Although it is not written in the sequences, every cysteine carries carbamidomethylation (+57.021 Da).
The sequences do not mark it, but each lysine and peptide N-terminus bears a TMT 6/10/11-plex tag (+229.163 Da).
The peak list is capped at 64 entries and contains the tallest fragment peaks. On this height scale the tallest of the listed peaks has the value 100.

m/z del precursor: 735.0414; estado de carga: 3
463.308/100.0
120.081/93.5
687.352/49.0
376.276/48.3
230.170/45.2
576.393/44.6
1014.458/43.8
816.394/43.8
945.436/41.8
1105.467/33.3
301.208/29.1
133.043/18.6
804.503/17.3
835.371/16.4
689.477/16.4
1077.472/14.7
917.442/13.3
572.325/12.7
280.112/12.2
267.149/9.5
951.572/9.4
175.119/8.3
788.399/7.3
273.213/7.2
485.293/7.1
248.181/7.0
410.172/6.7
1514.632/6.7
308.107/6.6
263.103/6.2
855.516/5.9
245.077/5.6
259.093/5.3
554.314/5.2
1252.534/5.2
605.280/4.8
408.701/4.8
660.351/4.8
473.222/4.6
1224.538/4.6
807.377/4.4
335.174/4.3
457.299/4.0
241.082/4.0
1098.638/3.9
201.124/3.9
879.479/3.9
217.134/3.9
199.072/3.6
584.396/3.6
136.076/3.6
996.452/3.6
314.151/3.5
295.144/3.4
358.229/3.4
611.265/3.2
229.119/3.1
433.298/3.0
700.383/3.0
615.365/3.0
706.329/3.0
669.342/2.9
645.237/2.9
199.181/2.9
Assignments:
m/z 376.276: y1 +K
m/z 463.308: y2 +S
m/z 576.393: y3 +L
m/z 689.477: y4 +L
m/z 804.503: y5 +D
m/z 951.572: y6 +F
m/z 1098.638: y7 +F
m/z 301.208: b1 +A
m/z 485.293: b3 +PS
m/z 572.325: b4 +S
m/z 687.352: b5 +D
m/z 816.394: b6 +E
m/z 945.436: b7 +E
m/z 1105.467: b8 +C
m/z 1252.534: b9 +F
m/z 1514.632: b11 +FD
m/z 554.314: b4-H2O
m/z 669.342: b5-H2O
m/z 273.213: a1
m/z 457.299: a3
m/z 788.399: a6
m/z 917.442: a7
m/z 1077.472: a8
m/z 1224.538: a9
m/z 201.124: int LS
m/z 229.119: int DL
m/z 241.082: int EE-H2O
m/z 245.077: int DE
m/z 259.093: int EE
m/z 263.103: int FD
m/z 267.149: int FF-CO
m/z 280.112: int CF-CO
m/z 295.144: int FF
m/z 308.107: int CF
m/z 410.172: int FFD
m/z 645.237: int PSSDEE
m/z 120.081: imm. F
m/z 133.043: imm. C(cam)
m/z 230.170: intact tag
Possible sequences:
  APSSDEECFFDLLSK | 99%
Modifications: only the fixed ones
Mass error: +4.7 ppm
Protein: G-protein-signaling modulator 1 (Gpsm1, Q6IR34)
Protein positions: 488-502
Organism: Mus musculus
Measured neutral mass: 2202.102 Da
Probably co-isolated: MEDTEPFSAELLSAM(+15.99)MR (3+, m/z 735.02): y1 175.119, b3 605.280, y5 611.265, b4 706.329, b5 835.371

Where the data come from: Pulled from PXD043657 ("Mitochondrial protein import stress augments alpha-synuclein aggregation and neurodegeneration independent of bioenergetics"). The sample was taken from Mus musculus. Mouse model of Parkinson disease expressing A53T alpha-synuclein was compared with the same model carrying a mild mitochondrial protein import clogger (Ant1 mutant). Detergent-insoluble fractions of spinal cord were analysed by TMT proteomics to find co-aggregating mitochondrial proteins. Sample conditions: material: spinal cord, Triton X-100 insoluble fraction; extract: 0.5% Triton X-100 insoluble fraction. Digestion: trypsin. The mass spectrometer used for acquisition was Orbitrap Fusion Lumos.